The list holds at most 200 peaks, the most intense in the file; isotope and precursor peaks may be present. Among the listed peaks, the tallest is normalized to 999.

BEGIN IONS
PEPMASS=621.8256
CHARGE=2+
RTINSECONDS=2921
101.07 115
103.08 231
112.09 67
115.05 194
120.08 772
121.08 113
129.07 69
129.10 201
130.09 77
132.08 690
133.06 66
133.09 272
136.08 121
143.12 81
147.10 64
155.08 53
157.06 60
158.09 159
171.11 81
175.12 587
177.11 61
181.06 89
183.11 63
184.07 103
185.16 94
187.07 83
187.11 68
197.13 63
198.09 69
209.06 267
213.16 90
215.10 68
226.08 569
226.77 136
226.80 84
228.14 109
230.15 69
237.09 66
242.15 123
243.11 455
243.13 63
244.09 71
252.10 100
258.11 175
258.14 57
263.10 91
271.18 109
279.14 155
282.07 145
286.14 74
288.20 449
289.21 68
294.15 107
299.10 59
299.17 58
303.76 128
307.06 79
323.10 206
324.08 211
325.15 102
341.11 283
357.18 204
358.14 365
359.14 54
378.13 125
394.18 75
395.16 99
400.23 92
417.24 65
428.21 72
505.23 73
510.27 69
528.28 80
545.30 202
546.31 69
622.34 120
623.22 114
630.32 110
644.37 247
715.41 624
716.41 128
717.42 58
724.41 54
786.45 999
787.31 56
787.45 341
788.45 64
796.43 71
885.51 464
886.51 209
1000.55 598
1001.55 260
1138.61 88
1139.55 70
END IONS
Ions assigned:
101.07,imm(Q)
112.09,imm(R-NH3)
143.12,internal-VA-CO
158.09,y1-NH3+
171.11,internal-VA
175.12,y1+
187.11,internal-DV-CO
215.10,internal-DV
226.08,b2-NH3+
228.14,internal-VQ
242.15,internal-VAA
243.11,b2+
243.13,internal-EI
244.09,internal-QD
258.11,internal-QE
271.18,y2-NH3+
286.14,internal-DVA
288.20,y2+
289.21,y2+ M+1
299.17,internal-AVQ
341.11,b3-NH3+
357.18,internal-VQE
358.14,b3+
359.14,b3+ M+1
417.24,y3+
428.21,internal-AVQE
528.28,y4-NH3+
545.30,y4+
546.31,y4+ M+1
644.37,y5+
715.41,y6+
716.41,y6+ M+1
786.45,y7+
787.45,y7+ M+1
788.45,y7+ M+2
885.51,y8+
886.51,y8+ M+1
1000.55,y9+
1001.55,y9+ M+1
Proposed sequence: NQDVAAVQEIR (confident, 99%)
Theoretical neutral mass: 1241.6364 Da
Precursor error: +0.2 ppm
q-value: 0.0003
Observed mass: 1241.637 Da

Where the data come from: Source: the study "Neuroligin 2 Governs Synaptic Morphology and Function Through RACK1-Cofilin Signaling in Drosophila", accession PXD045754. This one is from Drosophila melanogaster. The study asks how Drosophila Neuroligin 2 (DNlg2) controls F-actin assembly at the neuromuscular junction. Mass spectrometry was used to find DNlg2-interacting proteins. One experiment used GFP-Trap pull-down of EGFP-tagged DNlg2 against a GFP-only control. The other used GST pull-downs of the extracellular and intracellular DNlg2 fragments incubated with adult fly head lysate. Experimental condition: extract: affinity pull-down. The protease here was trypsin. Data were collected with HCD fragmentation on Q Exactive.